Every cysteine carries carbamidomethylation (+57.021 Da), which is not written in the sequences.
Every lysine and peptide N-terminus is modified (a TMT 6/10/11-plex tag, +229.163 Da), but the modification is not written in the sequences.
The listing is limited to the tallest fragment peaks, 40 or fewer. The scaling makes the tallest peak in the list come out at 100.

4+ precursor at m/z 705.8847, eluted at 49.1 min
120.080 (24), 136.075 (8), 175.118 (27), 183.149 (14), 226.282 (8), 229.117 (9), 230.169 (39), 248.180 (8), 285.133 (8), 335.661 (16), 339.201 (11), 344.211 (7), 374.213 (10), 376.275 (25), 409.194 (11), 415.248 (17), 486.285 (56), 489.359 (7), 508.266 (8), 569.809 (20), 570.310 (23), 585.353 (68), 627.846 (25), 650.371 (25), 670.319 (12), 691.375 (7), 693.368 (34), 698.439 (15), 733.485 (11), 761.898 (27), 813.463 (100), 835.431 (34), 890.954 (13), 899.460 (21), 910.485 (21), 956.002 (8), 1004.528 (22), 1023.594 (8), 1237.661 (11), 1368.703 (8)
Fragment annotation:
- y1, 175.118
- y12 2+, 627.846
- y13 2+, 693.368
- y14 2+, 761.898
- y14 3+, 508.266
- y15 2+, 835.431
- y16 2+, 899.460
- y17 2+, 956.002
- b1, 344.211
- b2, 415.248
- b3, 486.285
- b4, 585.353
- b5, 698.439
- b6, 813.463
- b8, 1023.594
- b16 2+, 1004.528
- y12-NH3, 1237.661
- y13-NH3, 1368.703
- internal ID, 229.117
- internal FH, 285.133
- internal PLQ, 339.201
- Imm-F, 120.080
- tag ion, 230.169
Plausible peptides:
  NAAVIDPLQFHMGVERPGVTNVAR, probability 99%
Mods: only the fixed ones
Monoisotopic mass: 2819.5068 Da
Cleavages seen: 14 of 23
Protein's organism: Homo sapiens
Order not shown by the fragments: G13-R16, P17-A23

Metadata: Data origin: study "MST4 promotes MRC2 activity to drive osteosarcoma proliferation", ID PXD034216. The sample material stems from Homo sapiens. Sample details: strain: SaOS-2; material: osteosarcoma cells; tmt mix: MST4 overexpression and empty vector control, three replicates each. The proteins had been digested by trypsin. Fragmentation: HCD; instrument: Orbitrap Fusion.